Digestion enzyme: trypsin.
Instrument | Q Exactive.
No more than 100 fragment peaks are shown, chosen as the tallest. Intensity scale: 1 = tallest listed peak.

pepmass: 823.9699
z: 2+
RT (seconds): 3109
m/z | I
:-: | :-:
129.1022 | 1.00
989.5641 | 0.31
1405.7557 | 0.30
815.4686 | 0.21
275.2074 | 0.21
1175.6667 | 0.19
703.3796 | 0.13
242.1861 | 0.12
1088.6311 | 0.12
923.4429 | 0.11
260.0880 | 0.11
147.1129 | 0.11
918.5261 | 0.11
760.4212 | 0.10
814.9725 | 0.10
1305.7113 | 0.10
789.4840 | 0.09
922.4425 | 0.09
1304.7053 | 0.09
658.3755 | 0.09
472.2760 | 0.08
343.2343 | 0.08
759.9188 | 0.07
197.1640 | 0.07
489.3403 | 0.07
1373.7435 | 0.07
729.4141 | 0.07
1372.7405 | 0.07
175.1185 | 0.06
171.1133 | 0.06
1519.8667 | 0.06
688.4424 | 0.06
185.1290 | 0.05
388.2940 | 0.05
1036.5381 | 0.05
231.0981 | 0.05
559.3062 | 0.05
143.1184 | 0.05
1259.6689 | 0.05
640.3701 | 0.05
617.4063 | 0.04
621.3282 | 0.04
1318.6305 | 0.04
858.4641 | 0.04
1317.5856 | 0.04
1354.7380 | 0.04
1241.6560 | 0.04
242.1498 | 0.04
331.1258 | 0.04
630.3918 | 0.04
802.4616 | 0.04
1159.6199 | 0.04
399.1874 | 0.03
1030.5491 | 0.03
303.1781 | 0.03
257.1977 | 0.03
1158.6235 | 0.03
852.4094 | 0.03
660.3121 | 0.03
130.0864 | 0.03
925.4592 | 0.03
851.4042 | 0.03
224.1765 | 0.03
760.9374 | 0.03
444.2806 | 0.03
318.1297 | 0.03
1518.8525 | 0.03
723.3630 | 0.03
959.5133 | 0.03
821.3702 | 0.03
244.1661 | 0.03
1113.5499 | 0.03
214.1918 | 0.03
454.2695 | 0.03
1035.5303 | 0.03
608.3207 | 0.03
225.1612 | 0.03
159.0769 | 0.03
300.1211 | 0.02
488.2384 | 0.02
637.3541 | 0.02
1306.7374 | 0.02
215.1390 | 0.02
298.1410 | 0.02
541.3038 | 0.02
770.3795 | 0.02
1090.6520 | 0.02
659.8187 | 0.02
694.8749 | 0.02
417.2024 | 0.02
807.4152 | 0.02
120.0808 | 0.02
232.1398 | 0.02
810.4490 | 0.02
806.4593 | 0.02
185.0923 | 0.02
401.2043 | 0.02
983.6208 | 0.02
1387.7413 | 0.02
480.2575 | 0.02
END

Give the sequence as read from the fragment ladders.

The precursor m/z of 823.9699 at charge 2+ translates to a neutral mass of 1645.925 Da.

y ladder, starting at 19.018 for water plus a proton, read from the C-terminus:
y1 147.1129: +128.0951 = K
y2 275.2074: +128.0945 = K
y3 388.2940: +113.0866 = L/I
y4 489.3403: +101.0463 = T
y5 617.4063: +128.0660 = Q
y6 688.4424: +71.0361 = A
y7 789.4840: +101.0416 = T
y8 918.5261: +129.0421 = E
y9 989.5641: +71.0380 = A
y10 1088.6311: +99.0670 = V
y11 1175.6667: +87.0356 = S
y12 1304.7053: +129.0386 = E
y13 1405.7557: +101.0504 = T
y14 1518.8525: +113.0968 = L/I
MH+ minus the last y ion: 128.08 = K

In the b series, reading runs from the N-terminus and begins at a proton (1.007):
b2 242.1861: +241.1788 = a gap that fits K + L/I (order open)
b3 343.2343: +101.0482 = T
b4 472.2760: +129.0417 = E
b5 559.3062: +87.0302 = S
b6 658.3755: +99.0693 = V
b7 729.4141: +71.0386 = A
b8 858.4641: +129.0500 = E
b9 959.5133: +101.0492 = T
b10 1030.5491: +71.0358 = A
b12 1259.6689: +229.1198 = a gap that fits Q + T (order open)
b13 1372.7405: +113.0716 = L/I
How far from the last b ion to MH+ minus water? 256.18 = a mass that would fit K + K

The matching sequence is KITESVAETAQTIKK, which has a calculated mass of 1645.925 Da. These steps cannot tell L from I.

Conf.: 99%
Assignments: 147.11 y1; 275.21 y2; 388.29 y3; 489.34 y4; 617.41 y5; 688.44 y6; 789.48 y7; 918.53 y8; 989.56 y9; 1088.63 y10; 1175.67 y11; 1304.71 y12; 1405.76 y13; 703.38 y13++; 1518.85 y14; 759.92 y14++; 242.19 b2; 343.23 b3; 472.28 b4; 559.31 b5; 658.38 b6; 729.41 b7; 858.46 b8; 959.51 b9; 480.26 b9++; 1030.55 b10; 1259.67 b12; 1372.74 b13; 129.10 y1-H2O; 130.09 y1-NH3; 257.20 y2-H2O; 1158.62 y11-NH3; 1387.74 y13-H2O; 694.87 y13-NH3++; 224.18 b2-H2O; 225.16 b2-NH3; 454.27 b4-H2O; 541.30 b5-H2O; 640.37 b6-H2O; 1241.66 b12-H2O; 621.33 b12-H2O++; 1354.74 b13-H2O; 214.19 a2; 444.28 a4; 814.97 precursor-H2O++; 815.47 precursor-NH3++; 143.12 internal VA-CO; 171.11 internal VA; 215.14 internal IT; 231.10 internal TE; 300.12 internal TES-H2O; 318.13 internal TES; 401.20 internal VAET; 760.42 y14++ M+1; 1159.62 y11-NH3 M+1; 1305.71 y12 M+1; 1373.74 b13 M+1